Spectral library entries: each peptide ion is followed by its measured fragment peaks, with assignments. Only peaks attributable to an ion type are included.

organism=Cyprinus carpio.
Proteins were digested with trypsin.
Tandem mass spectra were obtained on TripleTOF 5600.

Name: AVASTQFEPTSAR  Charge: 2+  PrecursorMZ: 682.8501
143.118 | 405 = a2
171.111 | 405 = b2
175.116 | 317 = y1
242.149 | 238 = b3
286.140 | 167 = internal-PTS
531.288 | 818 = y5
660.334 | 809 = y6
789.387 | 167 = y7-H2O
807.396 | 1000 = y7
935.460 | 880 = y8
1036.496 | 656 = y9
1123.537 | 567 = y10
1194.565 | 972 = y11
Posterior probability: 0.90